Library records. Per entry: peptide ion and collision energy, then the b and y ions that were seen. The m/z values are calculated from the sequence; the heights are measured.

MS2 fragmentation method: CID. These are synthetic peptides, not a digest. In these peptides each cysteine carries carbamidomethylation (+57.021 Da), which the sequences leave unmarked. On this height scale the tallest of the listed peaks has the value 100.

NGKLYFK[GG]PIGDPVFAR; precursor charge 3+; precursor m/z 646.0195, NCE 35
246.156; 6 y2
246.650; 2 y4(2+)
288.661; 2 b5(2+)
295.176; 4 y5(2+)
300.167; 6 b3
352.690; 5 y6(2+)
362.195; 2 b6(2+)
381.201; 1 y7(2+)
393.224; 6 y3
413.251; 12 b4
437.743; 5 y8(2+)
483.264; 41 b7(2+)
486.269; 98 y9(2+)
492.293; 8 y4
531.790; 25 b8(2+)
576.314; 30 b5
588.332; 61 b9(2+)
589.346; 100 y5
607.338; 87 y10(2+)
616.843; 44 b10(2+)
674.356; 18 b11(2+)
680.872; 12 y11(2+)
704.373; 25 y6
722.883; 3 b12(2+)
723.382; 35 b6
761.394; 73 y7
762.404; 28 y12(2+)
772.417; 11 b13(2+)
818.946; 23 y13(2+)
874.478; 15 y8
881.470; 3 b15(2+)
882.993; 8 y14(2+)
911.504; 12 y15(2+)
965.520; 36 b7
971.531; 83 y9
1062.573; 2 b8
1347.706; 1 b11

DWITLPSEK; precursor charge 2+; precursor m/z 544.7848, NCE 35
276.155; 2 y2
302.114; 59 b2
363.187; 1 y3
394.232; 1 y7(2+)
415.198; 26 b3
460.240; 39 y4
487.271; 6 y8(2+)
516.245; 18 b4
573.324; 25 y5
629.329; 14 b5
674.372; 100 y6
726.382; 2 b6
787.456; 81 y7
942.457; 3 b8

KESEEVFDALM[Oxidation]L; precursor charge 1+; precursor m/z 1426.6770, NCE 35
603.262; 4 b5
702.330; 14 b6
725.354; 2 y6
824.422; 1 y7
849.399; 20 b7
964.426; 66 b8
1035.463; 32 b9
1148.547; 100 b10
1169.539; 2 y10
1295.582; 36 b11
1298.582; 2 y11

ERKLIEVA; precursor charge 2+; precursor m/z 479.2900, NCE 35
189.123; 15 y2
286.151; 5 b2
318.166; 3 y3
320.711; 3 b5(2+)
385.232; 10 b6(2+)
414.769; 32 y7(2+)
431.250; 2 y4
434.766; 100 b7(2+)
527.330; 8 b4
640.414; 30 b5
672.429; 2 y6
769.457; 28 b6

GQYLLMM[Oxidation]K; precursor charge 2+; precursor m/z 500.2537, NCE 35
147.113; 2 y1
186.087; 28 b2
294.148; 7 y2
326.182; 1 y5(2+)
349.151; 23 b3
407.714; 10 y6(2+)
425.189; 30 y3
462.235; 16 b4
471.743; 12 y7(2+)
538.273; 32 y4
575.319; 21 b5
651.357; 43 y5
706.359; 8 b6
814.420; 100 y6
853.395; 9 b7

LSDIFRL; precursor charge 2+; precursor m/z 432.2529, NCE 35
132.102; 3 y1
201.123; 38 b2
288.203; 9 y2
316.150; 22 b3
332.195; 2 y5(2+)
366.706; 20 b6(2+)
375.711; 3 y6(2+)
548.355; 22 y4
576.303; 3 b5
663.382; 100 y5
732.404; 12 b6
750.414; 23 y6